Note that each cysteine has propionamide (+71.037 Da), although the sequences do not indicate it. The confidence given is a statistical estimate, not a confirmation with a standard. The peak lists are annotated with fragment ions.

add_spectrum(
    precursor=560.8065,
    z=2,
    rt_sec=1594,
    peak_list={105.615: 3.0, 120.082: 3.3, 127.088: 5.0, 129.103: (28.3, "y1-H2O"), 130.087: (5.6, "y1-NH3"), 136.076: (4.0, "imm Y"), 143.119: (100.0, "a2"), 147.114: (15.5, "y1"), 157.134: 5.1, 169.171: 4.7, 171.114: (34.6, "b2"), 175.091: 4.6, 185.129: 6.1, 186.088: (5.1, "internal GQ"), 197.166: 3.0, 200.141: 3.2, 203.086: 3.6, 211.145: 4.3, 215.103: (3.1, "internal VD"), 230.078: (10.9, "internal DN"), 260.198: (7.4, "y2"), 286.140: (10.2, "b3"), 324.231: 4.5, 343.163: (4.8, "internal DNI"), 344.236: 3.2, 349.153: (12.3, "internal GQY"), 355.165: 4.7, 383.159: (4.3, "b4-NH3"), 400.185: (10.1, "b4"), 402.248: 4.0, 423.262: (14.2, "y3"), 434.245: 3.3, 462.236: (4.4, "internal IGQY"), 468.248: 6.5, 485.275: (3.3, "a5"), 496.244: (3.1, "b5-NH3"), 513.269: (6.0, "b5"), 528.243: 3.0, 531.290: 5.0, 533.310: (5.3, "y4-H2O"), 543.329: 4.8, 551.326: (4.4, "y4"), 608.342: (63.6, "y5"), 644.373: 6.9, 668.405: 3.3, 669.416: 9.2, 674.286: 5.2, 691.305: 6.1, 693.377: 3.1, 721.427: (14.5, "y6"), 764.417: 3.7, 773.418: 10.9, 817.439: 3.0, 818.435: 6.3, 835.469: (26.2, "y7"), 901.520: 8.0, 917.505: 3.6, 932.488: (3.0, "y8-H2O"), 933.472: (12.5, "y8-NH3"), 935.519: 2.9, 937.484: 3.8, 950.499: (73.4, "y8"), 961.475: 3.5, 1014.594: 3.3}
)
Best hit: AVDNIGQYIK
Match probability: 99%
Modifications: none
Chemical formula: C50H81N13O16
Calculated monoisotopic mass: 1119.5924 Da
Precursor error: +5.4 ppm
Share of listed intensity explained: 75%
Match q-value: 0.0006
Cleavage: one end was not made by the enzyme
Stretches of unproven order: A1-V2

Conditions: The sample was obtained from Desulfofundulus sp. TPOSR. Sample details: strain: TPOSR (DSM 110707); genome: GCF_011393055.1; material: cells; treatment: lactate (20 mM) as electron donor; time: mid-exponential phase. The protein sample was treated with trypsin for digestion. Mass spectrometer: Orbitrap Exploris 480. Fragmentation method: HCD.